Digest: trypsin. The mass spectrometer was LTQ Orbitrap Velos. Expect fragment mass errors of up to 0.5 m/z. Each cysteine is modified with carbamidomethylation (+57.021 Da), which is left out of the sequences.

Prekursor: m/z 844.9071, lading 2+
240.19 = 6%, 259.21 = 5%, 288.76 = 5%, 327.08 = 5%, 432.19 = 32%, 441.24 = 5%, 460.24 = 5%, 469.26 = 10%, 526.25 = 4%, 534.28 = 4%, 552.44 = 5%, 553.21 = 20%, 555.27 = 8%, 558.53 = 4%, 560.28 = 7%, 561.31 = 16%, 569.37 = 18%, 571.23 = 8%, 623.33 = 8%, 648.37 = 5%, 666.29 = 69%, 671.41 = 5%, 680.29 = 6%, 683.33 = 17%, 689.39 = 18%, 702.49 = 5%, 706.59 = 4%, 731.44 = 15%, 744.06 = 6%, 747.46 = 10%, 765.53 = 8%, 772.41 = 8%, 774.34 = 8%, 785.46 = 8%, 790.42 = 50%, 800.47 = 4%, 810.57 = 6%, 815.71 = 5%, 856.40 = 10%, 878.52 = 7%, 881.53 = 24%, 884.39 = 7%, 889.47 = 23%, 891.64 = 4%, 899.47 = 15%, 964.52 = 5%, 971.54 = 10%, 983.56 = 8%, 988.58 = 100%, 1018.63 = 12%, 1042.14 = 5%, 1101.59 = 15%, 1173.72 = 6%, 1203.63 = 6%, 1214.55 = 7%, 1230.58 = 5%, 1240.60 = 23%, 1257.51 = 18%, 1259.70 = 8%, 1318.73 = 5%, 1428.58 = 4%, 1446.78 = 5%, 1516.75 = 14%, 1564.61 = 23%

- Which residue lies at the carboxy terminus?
  That is arginine (R).

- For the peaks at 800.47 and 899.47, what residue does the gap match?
  The interval measures 99.00 and matches valine (V), residue mass 99.07.

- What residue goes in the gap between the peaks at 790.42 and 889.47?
  The gap comes to 99.05. The residue that fits is valine (V), residue mass 99.07.

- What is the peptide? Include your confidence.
  QDENTIVVTQEPCR
Conf.: high

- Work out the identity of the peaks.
  988.58 -> y8; 790.42 -> y6; 432.19 -> y3; 881.53 -> b8-H2O; 1240.60 -> b11-NH3; 889.47 -> y7; 689.39 -> y5; 1257.51 -> b11; 683.33 -> b6-H2O; 561.31 -> y4; 899.47 -> b8; 1101.59 -> y9; 971.54 -> y8-NH3; 469.26 -> b4-H2O; 772.41 -> y6-H2O or a7; 571.23 -> b5-NH3; 983.56 -> b9-NH3; 560.28 -> a5; 671.41 -> y5-H2O; 800.47 -> b7

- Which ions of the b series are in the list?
  b7, b8 and b11.

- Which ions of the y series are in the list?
  y3, y4, y5, y6, y7, y8 and y9.

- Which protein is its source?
  Aminopeptidase (CGC21_28665, E9BL32), residues 457 to 470; the same sequence is also encoded elsewhere (other genes: 2).